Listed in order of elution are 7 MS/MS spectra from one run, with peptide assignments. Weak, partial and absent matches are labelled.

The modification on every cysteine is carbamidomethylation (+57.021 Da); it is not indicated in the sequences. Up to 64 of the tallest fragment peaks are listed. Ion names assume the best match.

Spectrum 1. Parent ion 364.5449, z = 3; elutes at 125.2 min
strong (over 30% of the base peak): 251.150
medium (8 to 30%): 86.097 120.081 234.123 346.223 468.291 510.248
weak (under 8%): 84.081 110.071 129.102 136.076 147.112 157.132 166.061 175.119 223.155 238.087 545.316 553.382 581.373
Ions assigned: 86.097 -> L/I immonium; 120.081 -> F immonium; 175.119 -> y1; 468.291 -> b4; 510.248 -> y4; 553.382 -> a5; 581.373 -> b5
Call: TRPLLFGMR as its M+1 isotope
Estimated confidence: moderate, 70%
Neutral mass: 1090.613 Da (M+1 peak)

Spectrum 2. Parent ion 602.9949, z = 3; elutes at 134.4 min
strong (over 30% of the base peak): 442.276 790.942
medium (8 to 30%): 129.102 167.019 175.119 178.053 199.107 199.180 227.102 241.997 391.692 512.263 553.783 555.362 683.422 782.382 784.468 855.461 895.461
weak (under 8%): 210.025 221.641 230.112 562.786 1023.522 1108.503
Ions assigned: 175.119 -> y1; 199.107 -> a2; 221.641 -> y4²⁺; 227.102 -> b2; 230.112 -> internal QT; 391.692 -> b7²⁺; 442.276 -> y4; 512.263 -> b9²⁺; 553.783 -> b10-H2O²⁺; 555.362 -> y5; 562.786 -> b10²⁺; 683.422 -> y6; 782.382 -> b7; 784.468 -> y7; 790.942 -> y14²⁺; 855.461 -> y15²⁺; 895.461 -> b8; 1023.522 -> b9
Call: PEAQREALQTQIPLGR
Estimated confidence: very high, 99%
Mods: none
Calculated monoisotopic mass: 1805.9748 Da
Precursor error: -6.6 ppm
Taxon: Pseudomonas putida
Neutral mass: 1805.963 Da

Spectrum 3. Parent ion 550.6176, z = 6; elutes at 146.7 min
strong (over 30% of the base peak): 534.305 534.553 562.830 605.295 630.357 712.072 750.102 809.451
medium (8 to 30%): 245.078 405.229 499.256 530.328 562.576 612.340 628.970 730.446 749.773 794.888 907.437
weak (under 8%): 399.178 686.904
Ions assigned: 399.178 -> internal GGHF; 405.229 -> y7²⁺; 630.357 -> y11²⁺; 686.904 -> y12²⁺; 712.072 -> y19³⁺; 749.773 -> y20³⁺; 750.102 -> y20³⁺ M+1; 809.451 -> y7
Call: IDCTTDEDTLGGHFLHLLHGKKPSELHVK as its M+1 isotope
Estimated confidence: low, 60%
Neutral mass: 3297.662 Da (M+1 peak)

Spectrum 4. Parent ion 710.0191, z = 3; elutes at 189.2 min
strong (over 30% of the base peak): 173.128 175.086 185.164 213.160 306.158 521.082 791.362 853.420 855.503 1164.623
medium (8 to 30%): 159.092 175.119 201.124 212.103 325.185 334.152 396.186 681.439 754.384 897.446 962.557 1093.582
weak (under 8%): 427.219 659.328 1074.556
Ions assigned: 159.092 -> W immonium; 175.119 -> y1; 306.158 -> a2; 334.152 -> b2; 897.446 -> y16²⁺; 1093.582 -> y9; 1164.623 -> y10
Call: FWDTAQDVAMTCLTLAKR as its M+1 isotope
Estimated confidence: high, 90%
Mods: only the fixed ones
Calculated monoisotopic mass: 2126.0289 Da
Taxon: Pseudomonas putida
Neutral mass: 2127.035 Da (M+1 peak)

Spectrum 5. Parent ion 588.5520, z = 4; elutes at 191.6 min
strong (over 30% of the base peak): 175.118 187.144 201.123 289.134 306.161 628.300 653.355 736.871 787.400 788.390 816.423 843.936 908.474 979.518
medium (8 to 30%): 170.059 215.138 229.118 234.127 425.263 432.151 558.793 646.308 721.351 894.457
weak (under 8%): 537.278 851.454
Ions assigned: 175.118 -> y1; 187.144 -> internal LT-CO; 201.123 -> internal DL-CO; 215.138 -> internal LT; 229.118 -> internal DL; 306.161 -> a2; 425.263 -> y3; 558.793 -> y10²⁺; 653.355 -> y5; 721.351 -> b13²⁺; 736.871 -> y14²⁺; 787.400 -> y15²⁺; 843.936 -> y16²⁺; 851.454 -> y7; 894.457 -> y17²⁺; 908.474 -> y8; 979.518 -> y9
Call: WFDLTLTGVEAHAGPTPMHLR as its M+2 isotope
Estimated confidence: very high, 99%
Mods: none
Calculated monoisotopic mass: 2348.1736 Da
Taxon: Pseudomonas putida
Neutral mass: 2350.179 Da (M+2 peak)

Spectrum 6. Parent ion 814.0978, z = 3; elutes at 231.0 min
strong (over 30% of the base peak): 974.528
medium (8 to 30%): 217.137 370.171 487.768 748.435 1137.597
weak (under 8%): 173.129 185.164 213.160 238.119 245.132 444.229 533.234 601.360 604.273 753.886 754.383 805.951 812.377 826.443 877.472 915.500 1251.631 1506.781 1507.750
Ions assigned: 370.171 -> internal PSAN; 487.768 -> y8²⁺; 533.234 -> internal PSANY; 601.360 -> y5; 748.435 -> y6; 753.886 -> y13²⁺; 754.383 -> y13²⁺ M+1; 877.472 -> y7; 974.528 -> y8; 1137.597 -> y9; 1251.631 -> y10; 1506.781 -> y13
Call: M(ox)IAQLSTVAPSANYPEFLEALR as its M+3 isotope
Estimated confidence: low, 50%
Alternatives: MIAQLSTVAP(ox)SANYPEFLEALR as its M+3 isotope, very low, 35%
Taxon: Pseudomonas putida
Neutral mass: 2439.272 Da (M+3 peak)

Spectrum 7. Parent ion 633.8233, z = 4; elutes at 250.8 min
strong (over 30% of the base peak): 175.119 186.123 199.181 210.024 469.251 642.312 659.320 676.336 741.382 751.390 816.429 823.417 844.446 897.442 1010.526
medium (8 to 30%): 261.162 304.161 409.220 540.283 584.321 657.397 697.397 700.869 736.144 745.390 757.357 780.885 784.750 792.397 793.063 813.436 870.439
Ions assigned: 186.123 -> a3; 469.251 -> y4; 540.283 -> y5; 659.320 -> y11²⁺; 792.397 -> y21³⁺; 897.442 -> y8; 1010.526 -> y9
Call: GVGPLRGTYALECFIDELAHNAK as its M+1 isotope
Estimated confidence: high, 90%
Mods: only the fixed ones
Calculated monoisotopic mass: 2530.2638 Da
Taxon: Pseudomonas putida
Neutral mass: 2531.264 Da (M+1 peak)

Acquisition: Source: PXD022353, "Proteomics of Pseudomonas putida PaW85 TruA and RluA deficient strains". Taxonomy: Pseudomonas putida KT2440. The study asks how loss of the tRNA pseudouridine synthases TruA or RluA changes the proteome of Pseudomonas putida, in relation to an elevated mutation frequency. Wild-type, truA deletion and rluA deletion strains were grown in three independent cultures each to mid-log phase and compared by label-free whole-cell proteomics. Sample details: strain: PaW85 (KT2440 isogenic); material: whole cells; genotype: truA deletion; medium: M9 glucose + casamino acids; time: mid-log phase. Proteins were digested with trypsin. Which instrument? LTQ Orbitrap XL.